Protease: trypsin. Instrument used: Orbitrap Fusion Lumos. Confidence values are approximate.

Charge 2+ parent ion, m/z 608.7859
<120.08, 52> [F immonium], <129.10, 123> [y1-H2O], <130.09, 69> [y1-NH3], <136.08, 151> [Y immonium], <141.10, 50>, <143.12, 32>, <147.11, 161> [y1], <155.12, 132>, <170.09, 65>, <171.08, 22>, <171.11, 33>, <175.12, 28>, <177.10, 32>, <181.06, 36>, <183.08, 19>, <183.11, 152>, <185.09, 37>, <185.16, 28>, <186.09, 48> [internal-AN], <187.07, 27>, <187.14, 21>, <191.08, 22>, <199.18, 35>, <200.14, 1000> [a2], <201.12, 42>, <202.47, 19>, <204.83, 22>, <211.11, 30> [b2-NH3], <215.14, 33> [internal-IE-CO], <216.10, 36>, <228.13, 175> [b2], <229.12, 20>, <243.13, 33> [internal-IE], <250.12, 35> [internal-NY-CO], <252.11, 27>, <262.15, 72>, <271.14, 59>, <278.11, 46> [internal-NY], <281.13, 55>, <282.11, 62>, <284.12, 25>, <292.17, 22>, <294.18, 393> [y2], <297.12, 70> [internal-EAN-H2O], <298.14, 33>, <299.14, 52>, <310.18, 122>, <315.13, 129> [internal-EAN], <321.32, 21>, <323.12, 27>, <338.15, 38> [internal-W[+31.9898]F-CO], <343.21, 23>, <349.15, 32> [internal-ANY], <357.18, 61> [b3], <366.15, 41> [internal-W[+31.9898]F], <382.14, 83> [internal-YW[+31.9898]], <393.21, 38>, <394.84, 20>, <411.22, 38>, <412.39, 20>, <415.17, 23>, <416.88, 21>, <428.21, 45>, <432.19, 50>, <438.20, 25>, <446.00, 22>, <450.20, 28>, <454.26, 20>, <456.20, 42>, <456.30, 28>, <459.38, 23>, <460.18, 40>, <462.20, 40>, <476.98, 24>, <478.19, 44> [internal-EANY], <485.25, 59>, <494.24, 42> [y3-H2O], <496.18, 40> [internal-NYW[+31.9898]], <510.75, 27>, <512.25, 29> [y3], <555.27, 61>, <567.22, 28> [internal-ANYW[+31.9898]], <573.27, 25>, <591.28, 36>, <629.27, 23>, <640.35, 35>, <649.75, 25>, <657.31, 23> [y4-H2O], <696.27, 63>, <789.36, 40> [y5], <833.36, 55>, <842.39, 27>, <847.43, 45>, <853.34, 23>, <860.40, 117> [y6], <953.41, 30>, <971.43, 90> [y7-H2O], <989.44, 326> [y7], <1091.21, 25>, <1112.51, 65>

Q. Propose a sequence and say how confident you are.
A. {"NIEANYW[+31.9898]FK": 0.90}

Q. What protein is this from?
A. Putative tail fiber protein gp53-like C-terminal domain-containing protein (Fjoh_2057, A5FI81), residues 133 to 141.

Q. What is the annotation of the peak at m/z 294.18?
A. m/z 294.18 is due to y2, that is, the last 2 residues (FK), charge 1+.

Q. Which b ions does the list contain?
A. b2 and b3.

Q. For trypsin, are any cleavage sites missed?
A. Missed sites: 0.